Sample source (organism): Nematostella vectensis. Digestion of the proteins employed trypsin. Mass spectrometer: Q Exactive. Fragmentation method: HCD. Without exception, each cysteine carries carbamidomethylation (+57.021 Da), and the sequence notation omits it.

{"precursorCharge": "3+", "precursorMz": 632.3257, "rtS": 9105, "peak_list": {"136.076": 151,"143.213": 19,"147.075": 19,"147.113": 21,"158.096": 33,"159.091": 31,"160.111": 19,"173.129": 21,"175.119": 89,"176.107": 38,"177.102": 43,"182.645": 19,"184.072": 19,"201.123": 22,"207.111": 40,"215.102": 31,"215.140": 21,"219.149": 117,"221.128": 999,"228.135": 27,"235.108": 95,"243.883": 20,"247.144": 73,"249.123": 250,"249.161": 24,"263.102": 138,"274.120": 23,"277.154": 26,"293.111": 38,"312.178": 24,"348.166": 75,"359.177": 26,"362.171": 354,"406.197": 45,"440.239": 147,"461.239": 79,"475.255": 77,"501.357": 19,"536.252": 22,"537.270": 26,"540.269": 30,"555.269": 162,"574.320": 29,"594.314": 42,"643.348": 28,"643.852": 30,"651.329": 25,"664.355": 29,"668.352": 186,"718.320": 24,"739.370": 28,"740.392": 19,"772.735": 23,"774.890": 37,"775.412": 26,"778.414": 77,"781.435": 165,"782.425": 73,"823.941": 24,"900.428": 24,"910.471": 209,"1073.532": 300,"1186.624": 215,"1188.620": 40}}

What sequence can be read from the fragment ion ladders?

The 3+ precursor at m/z 632.3257 corresponds to a neutral mass of 1893.955 Da.

y ladder as read from the C-terminus, with water plus a proton (19.018) as the base:
y1 175.119: +156.101 = R
y2 312.178: +137.059 = H
y3 440.239: +128.061 = Q
y4 555.269: +115.030 = D
y5 668.352: +113.083 = L/I
y6 781.435: +113.083 = L/I
y7 910.471: +129.036 = E
y8 1073.532: +163.061 = Y
y9 1186.624: +113.092 = L/I
Last y -> MH+ (whole peptide): 708.34 = a gap (residues unknown)

Reading, N- to C-terminus: <708.34>LYELLDQHR (unresolved stretches are given as masses). L is written for L/I.

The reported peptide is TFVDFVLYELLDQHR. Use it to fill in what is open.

708.34 Da is TFVDFV, whose residues add up to 708.348.
The peptide's calculated mass is 1893.962 Da.

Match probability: 0.99
Labelled peaks:
m/z 136.08: Y immonium
m/z 175.12: y_1
m/z 215.10: int. VD
m/z 219.15: int. FV-CO
m/z 221.13: a_2
m/z 235.11: int. DF-CO
m/z 247.14: int. FV
m/z 249.12: b_2
m/z 249.16: int. LY-CO
m/z 263.10: int. DF
m/z 277.15: int. LY
m/z 293.11: int. YE
m/z 312.18: y_2
m/z 362.17: int. FVD
m/z 406.20: int. LYE
m/z 440.24: y_3
m/z 461.24: int. VDFV
m/z 475.26: int. DFVL
m/z 537.27: y_8^2+
m/z 555.27: y_4
m/z 643.35: y_10^2+
m/z 643.85: y_10^2+ 13C
m/z 651.33: y_5-NH3
m/z 668.35: y_5
m/z 781.44: y_6
m/z 823.94: y_13^2+
m/z 910.47: y_7
m/z 1073.53: y_8
m/z 1186.62: y_9